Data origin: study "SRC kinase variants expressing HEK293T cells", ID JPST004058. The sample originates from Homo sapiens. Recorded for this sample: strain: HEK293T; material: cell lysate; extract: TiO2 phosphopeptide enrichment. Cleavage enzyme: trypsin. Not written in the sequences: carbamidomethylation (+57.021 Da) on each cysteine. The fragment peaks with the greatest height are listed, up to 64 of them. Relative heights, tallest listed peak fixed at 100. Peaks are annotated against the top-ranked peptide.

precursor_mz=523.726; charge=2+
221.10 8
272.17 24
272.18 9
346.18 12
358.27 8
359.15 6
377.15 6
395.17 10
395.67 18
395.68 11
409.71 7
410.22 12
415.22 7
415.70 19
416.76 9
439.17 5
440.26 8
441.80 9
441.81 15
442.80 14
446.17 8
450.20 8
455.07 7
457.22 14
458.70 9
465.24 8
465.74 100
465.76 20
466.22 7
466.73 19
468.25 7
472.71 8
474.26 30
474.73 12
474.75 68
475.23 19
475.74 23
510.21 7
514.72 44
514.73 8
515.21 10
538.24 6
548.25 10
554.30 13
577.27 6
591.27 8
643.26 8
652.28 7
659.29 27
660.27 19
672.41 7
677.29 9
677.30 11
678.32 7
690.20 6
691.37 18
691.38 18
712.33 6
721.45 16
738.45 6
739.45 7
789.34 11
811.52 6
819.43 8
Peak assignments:
y2	272.17
y6-H3PO4^2	346.18
b3-H2O	377.15
b3	395.17
y7-H3PO4^2	410.22
y3	439.17
y4-H3PO4	440.26
y7-H2O^2	450.20
precursor-H3PO4^2	474.73
precursor-H2O^2	514.72
precursor-NH3^2	515.21
y4	538.24
y5-H3PO4	554.30
y5	652.28
y6-H3PO4	691.37
y6	789.34
y7-H3PO4	819.43
ID: EQHNVS[Phospho]PR
Estimated confidence: firm, 99%
Formula: C39H64N15O17P
Cleavages seen: 5 of 7
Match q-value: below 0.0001
Source protein: Sulfate transporter (SLC26A2, P50443)
Protein positions: 7-14
Taxon: Homo sapiens
Neutral mass: 1045.437 Da